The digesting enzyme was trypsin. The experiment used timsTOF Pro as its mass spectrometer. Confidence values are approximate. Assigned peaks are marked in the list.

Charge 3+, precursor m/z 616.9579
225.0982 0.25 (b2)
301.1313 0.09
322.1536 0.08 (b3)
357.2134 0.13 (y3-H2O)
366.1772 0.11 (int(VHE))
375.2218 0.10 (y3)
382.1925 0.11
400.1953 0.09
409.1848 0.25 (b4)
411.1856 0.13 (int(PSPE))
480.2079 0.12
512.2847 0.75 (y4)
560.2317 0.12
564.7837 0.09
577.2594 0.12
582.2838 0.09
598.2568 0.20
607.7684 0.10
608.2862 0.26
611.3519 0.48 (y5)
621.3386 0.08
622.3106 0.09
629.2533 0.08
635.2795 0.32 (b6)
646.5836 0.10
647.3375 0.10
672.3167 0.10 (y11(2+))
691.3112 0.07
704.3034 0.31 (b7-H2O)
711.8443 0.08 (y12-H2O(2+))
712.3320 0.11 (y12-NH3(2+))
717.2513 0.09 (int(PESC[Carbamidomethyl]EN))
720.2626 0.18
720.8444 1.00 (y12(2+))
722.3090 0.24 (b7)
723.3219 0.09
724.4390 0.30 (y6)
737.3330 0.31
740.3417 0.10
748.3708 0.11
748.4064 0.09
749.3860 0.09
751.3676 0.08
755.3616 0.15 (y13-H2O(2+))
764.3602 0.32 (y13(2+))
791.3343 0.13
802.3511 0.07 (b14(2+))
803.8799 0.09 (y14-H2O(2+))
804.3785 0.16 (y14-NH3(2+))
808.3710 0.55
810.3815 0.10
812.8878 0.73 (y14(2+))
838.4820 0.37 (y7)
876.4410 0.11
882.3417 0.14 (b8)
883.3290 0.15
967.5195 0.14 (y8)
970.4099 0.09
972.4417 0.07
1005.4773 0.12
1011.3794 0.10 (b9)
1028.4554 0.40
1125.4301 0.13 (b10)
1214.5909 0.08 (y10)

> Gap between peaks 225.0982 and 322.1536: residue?
The gap amounts to 97.0554; the matching residue is proline (P) at residue mass 97.0528.

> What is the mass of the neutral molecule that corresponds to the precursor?
1847.852 Da. Working: subtract the proton mass 1.00728 from the m/z, then multiply by 3.

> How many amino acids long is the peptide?
Number of residues: 16.

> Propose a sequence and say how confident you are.
1) SHPSPESC[Carbamidomethyl]ENLVHEVK [almost certain, 99%]